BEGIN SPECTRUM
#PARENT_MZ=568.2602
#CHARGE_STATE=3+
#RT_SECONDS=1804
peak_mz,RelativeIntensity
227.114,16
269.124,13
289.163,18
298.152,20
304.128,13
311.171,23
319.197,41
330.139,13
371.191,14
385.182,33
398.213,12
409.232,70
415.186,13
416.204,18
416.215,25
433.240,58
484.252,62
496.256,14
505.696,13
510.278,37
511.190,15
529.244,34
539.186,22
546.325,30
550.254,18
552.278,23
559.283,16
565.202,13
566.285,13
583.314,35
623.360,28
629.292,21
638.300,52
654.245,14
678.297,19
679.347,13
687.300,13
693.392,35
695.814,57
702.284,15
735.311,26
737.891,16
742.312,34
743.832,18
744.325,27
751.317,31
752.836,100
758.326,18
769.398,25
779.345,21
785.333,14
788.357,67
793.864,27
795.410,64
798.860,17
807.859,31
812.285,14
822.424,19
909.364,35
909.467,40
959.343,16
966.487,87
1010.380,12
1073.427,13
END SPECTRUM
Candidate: (+26)-TANDGDHGSEFLNTAK
P(correct): 80%
Precursor neutral mass: 1701.759 Da
Assignments:
m/z 319.20: y3
m/z 433.24: y4
m/z 546.33: y5
m/z 693.39: y6
m/z 909.47: y8
m/z 966.49: y9
m/z 552.28: y10++
m/z 638.30: y12++
m/z 695.81: y13++
m/z 752.84: y14++
m/z 788.36: y15++
m/z 1010.38: b10
m/z 505.70: b10++
m/z 416.22: y4-NH3
m/z 629.29: y12-H2O++
m/z 687.30: y13-NH3++
m/z 743.83: y14-H2O++
m/z 744.33: y14-NH3++
m/z 779.35: y15-H2O++

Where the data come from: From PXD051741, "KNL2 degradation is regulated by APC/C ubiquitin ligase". Organism of origin: Arabidopsis thaliana. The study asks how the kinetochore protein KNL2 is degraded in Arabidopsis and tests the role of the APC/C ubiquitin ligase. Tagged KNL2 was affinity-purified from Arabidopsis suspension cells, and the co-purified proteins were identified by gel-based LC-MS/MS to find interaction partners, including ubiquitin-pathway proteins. Experimental condition: extract: IgG bead affinity purification, in-gel tryptic digest. Proteins were cut into peptides with trypsin. Run on maXis.